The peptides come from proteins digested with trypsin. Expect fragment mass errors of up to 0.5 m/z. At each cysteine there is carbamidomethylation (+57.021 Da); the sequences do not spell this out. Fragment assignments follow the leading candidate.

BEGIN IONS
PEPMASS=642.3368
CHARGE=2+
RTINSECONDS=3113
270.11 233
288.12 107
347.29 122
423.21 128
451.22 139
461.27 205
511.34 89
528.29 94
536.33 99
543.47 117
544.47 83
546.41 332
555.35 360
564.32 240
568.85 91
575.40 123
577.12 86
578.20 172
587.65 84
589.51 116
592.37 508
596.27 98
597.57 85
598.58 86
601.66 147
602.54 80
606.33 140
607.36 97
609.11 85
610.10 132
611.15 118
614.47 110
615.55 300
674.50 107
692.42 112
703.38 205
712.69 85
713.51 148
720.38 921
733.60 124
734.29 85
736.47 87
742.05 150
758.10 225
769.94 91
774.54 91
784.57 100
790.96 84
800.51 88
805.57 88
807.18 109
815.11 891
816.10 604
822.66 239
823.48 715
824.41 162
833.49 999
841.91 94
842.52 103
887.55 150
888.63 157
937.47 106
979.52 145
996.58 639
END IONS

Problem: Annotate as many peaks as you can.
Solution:
b3-H2O 270.11
b3 288.12
y3 347.29
a4 423.21
b4 451.22
y4 461.27
b5-H2O or y9-H2O 2+ 546.41
y9 2+ 555.35
b5 564.32
y5 592.37
b6 692.42
y6-NH3 703.38
y6 720.38
b7 823.48
b7 M+1 824.41
y7 833.49
b8 937.47
y8-NH3 979.52
y8 996.58

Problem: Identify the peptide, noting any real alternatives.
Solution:
1. SSIYLQMNSLK (99%)

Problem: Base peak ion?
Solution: Identity of m/z 833.49: y7 - the last 7 residues (LQMNSLK), charge 1+.

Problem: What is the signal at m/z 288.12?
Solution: m/z 288.12 is b3: the first 3 residues (SSI), charge 1+.